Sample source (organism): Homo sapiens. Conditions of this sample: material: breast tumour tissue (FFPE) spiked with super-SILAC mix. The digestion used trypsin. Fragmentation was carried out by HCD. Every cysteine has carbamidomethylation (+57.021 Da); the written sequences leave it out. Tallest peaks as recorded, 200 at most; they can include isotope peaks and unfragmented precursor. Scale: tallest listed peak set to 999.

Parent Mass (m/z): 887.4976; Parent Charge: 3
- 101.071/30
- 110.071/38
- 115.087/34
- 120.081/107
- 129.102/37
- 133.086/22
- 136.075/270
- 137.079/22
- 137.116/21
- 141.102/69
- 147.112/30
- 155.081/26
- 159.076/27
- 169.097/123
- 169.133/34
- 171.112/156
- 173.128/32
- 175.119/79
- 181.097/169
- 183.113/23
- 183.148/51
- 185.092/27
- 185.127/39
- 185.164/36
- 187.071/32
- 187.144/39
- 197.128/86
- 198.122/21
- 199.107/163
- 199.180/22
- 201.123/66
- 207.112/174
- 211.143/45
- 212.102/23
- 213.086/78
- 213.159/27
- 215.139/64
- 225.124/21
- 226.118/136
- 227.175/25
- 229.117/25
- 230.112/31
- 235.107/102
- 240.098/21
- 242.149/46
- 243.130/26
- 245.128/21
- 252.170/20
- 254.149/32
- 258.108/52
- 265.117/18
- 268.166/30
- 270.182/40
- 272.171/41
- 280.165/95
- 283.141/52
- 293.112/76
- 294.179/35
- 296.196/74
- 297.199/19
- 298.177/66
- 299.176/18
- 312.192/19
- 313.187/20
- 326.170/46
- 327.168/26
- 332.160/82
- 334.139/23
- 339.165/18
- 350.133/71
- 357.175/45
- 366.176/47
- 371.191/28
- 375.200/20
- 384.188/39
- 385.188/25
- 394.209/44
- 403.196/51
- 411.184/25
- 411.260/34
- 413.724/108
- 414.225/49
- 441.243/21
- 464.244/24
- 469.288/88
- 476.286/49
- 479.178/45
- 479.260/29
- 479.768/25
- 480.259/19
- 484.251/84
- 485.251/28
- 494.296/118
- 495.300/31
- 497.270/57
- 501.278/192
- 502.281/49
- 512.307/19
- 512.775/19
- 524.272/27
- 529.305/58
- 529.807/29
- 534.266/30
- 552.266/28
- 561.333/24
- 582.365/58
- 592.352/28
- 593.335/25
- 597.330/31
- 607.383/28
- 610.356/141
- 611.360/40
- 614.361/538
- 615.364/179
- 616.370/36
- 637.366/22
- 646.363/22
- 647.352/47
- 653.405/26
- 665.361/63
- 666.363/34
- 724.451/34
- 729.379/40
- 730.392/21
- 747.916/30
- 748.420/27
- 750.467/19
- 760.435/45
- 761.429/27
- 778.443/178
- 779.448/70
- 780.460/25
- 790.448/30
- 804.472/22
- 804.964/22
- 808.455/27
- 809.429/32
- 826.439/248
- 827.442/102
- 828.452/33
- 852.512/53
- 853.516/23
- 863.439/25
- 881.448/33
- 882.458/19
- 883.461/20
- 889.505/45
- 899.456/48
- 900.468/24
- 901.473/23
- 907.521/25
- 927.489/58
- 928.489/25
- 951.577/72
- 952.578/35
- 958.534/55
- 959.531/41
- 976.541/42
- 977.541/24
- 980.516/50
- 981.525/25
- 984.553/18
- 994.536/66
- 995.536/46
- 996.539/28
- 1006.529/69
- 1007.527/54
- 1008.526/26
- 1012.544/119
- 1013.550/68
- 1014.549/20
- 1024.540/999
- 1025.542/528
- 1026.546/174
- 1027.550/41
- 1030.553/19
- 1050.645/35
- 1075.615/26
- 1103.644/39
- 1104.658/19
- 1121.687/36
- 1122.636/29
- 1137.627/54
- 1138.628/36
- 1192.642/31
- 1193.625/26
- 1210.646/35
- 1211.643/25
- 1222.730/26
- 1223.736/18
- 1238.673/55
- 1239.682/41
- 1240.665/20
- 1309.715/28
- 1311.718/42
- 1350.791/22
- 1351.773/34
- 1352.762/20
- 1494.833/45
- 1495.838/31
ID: SFPAPQGTLLPTVLTLPTPDLPQTR
ID confidence: 99%
Other contenders: none
PTMs: none | Elemental formula: C122H198N30O36 | Monoisotopic mass: 2659.4585 Da | Precursor mass error: +4.7 ppm | Share of listed intensity explained: 65% | Bonds covered: 15 of 24 | Organism: Homo sapiens | Precursor neutral mass: 2659.471 Da
Peak annotations:
| m/z | ion |
|---|---|
| 175.119 | y1 |
| 501.278 | y4 |
| 614.361 | y5 |
| 826.439 | y7 |
| 413.724 | y7++ |
| 927.489 | y8 |
| 464.244 | y8++ |
| 1024.540 | y9 |
| 512.775 | y9++ |
| 1137.627 | y10 |
| 1238.673 | y11 |
| 235.107 | b2 |
| 332.160 | b3 |
| 403.196 | b4 |
| 899.456 | b9 |
| 1012.544 | b10 |
| 1210.646 | b12 |
| 1309.715 | b13 |
| 484.251 | y4-NH3 |
| 597.330 | y5-NH3 |
| 1006.529 | y9-H2O |
| 881.448 | b9-H2O |
| 994.536 | b10-H2O |
| 1192.642 | b12-H2O |
| 1193.625 | b12-NH3 |
| 207.112 | a2 |
| 375.200 | a4 |
| 984.553 | a10 |
| 141.102 | int. PA-CO |
| 159.076 | int. GT |
| 169.097 | int. PA |
| 171.112 | int. PT-CO |
| 173.128 | int. TV-CO |
| 181.097 | int. PT-H2O |
| 183.113 | int. TV-H2O |
| 183.148 | int. LP-CO |
| 185.092 | int. PD-CO |
| 185.164 | int. VL-CO |
| 187.144 | int. TL-CO |
| 197.128 | int. TL-H2O |
| 198.122 | int. PQ-CO |
| 199.107 | int. PT |
| 199.180 | int. LL-CO |
| 201.123 | int. TV |
| 211.143 | int. LP |
| 212.102 | int. QT-H2O |
| 213.086 | int. PD |
| 213.159 | int. VL |
| 215.139 | int. TL |
| 226.118 | int. PQ |
| 227.175 | int. LL |
| 229.117 | int. DL |
| 230.112 | int. QT |
| 245.128 | int. FP |
| 280.165 | int. PTV-H2O |
| 283.141 | int. PQG |
| 294.179 | int. LPT-H2O |
| 298.177 | int. PTV |
| 312.192 | int. LPT |
| 326.170 | int. PDL |
| 327.168 | int. PQT |
| 384.188 | int. PQGT |
| 394.209 | int. PAPQ |
| 411.184 | int. PTPD |
| 411.260 | int. LPTV |
| 497.270 | int. PQGTL |
| 512.307 | int. PTVLT |
| 524.272 | int. PTPDL |
| 610.356 | int. PQGTLL |
| 101.071 | imm. Q |
| 120.081 | imm. F |
| 414.225 | y7++ isotope |
| 485.251 | y4-NH3 isotope |
| 502.281 | y4 isotope |
| 611.360 | int. PQGTLL isotope |
| 615.364 | y5 isotope |
| 616.370 | y5 2nd isotope |
| 827.442 | y7 isotope |
| 828.452 | y7 2nd isotope |
| 882.458 | b9-H2O isotope |
| 883.461 | b9-H2O 2nd isotope |
| 928.489 | y8 isotope |
| 995.536 | b10-H2O isotope |
| 996.539 | b10-H2O 2nd isotope |
| 1007.527 | y9-H2O isotope |
| 1008.526 | y9-H2O 2nd isotope |
| 1013.550 | b10 isotope |
| 1014.549 | b10 2nd isotope |
| 1025.542 | y9 isotope |
| 1026.546 | y9 2nd isotope |
| 1027.550 | y9 3rd isotope |
| 1138.628 | y10 isotope |
| 1211.643 | b12 isotope |
| 1239.682 | y11 isotope |